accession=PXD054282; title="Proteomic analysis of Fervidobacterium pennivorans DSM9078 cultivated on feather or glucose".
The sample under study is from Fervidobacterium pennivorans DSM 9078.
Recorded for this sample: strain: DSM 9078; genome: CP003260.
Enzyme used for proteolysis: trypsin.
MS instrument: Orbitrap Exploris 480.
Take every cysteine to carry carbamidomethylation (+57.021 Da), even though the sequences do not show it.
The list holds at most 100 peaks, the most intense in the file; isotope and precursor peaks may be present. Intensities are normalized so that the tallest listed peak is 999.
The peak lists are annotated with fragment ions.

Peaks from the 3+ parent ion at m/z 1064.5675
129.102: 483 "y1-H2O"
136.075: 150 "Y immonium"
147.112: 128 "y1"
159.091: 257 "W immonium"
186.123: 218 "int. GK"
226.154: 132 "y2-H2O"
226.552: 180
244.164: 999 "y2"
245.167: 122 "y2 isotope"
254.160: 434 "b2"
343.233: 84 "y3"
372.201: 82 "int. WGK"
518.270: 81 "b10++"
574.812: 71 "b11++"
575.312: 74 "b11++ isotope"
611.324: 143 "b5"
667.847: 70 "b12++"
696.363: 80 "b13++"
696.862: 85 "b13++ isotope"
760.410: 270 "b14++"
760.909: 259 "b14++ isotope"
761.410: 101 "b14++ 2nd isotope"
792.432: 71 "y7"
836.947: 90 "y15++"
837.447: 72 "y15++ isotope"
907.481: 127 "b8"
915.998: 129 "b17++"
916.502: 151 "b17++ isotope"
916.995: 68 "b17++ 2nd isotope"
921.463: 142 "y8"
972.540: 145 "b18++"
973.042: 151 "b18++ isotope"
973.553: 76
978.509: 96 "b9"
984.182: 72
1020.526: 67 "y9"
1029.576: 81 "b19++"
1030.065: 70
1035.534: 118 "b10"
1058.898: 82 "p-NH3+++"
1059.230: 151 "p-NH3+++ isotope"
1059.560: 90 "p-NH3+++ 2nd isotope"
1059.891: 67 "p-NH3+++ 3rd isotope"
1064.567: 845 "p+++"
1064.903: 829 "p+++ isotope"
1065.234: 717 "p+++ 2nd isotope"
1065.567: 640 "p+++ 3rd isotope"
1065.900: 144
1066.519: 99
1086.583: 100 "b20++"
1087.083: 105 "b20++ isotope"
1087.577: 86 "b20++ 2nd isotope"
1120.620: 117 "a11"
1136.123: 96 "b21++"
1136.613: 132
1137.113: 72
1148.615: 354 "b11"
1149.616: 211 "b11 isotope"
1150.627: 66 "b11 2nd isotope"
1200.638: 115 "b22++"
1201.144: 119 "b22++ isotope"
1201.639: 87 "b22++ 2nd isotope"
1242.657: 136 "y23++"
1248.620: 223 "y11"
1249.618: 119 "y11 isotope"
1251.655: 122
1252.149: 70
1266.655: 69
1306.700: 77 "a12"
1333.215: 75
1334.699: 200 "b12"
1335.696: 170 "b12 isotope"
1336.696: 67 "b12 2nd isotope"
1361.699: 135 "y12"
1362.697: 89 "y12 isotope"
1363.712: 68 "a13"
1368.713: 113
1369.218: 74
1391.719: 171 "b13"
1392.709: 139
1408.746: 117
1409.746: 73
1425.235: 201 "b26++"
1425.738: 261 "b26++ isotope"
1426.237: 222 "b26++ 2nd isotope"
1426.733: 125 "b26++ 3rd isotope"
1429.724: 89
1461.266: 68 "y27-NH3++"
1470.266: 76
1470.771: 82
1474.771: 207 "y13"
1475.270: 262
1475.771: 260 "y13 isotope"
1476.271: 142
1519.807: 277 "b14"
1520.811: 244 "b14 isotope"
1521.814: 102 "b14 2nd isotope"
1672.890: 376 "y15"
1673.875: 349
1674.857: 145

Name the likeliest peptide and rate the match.
PRPPYPAQAGLWGKPTLINNVETYANVPK
Est. probability: 99%

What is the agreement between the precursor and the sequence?
Calc. m/z 1064.5715, error -3.8 ppm.

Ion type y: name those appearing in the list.
y1, y2, y3, y7, y8, y9, y11, y12, y13, y15 and y23.

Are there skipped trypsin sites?
None present.